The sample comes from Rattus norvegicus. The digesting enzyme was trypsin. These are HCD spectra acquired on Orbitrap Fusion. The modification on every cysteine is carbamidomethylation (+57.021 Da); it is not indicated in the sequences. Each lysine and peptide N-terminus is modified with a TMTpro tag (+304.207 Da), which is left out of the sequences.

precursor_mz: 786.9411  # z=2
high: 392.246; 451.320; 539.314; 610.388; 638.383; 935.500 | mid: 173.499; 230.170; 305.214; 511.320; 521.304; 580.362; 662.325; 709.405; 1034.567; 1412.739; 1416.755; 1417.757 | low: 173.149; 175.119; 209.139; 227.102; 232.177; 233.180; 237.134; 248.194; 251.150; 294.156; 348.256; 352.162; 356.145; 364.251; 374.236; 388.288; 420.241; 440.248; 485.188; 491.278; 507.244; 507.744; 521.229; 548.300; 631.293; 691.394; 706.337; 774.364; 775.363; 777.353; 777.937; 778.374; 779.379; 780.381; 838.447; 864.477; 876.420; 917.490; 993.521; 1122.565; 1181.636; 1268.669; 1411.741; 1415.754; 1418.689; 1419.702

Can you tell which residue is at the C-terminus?
Lysine (K).

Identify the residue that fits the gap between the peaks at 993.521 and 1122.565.
Difference 129.044, in line with glutamate (E) (residue mass 129.043).

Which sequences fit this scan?
SFVPEEEK (very strong, 99%)

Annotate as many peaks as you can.
mz,ion
227.102,int PE
305.214,cleaved tag
356.145,int PEE
364.251,a1
392.246,b1
451.320,y1
485.188,int PEEE
511.320,a2
521.304,b2-H2O
539.314,b2
580.362,y2
610.388,a3
638.383,b3
691.394,y3-H2O
709.405,y3
777.937,precursor-H2O(2+)
838.447,y4
864.477,b5
917.490,y5-H2O
935.500,y5
993.521,b6
1034.567,y6
1122.565,b7
1181.636,y7

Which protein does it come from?
PHD finger protein 14 (Phf14, A0A0G2K7P2), residues 827 to 834.

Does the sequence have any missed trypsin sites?
No missed sites.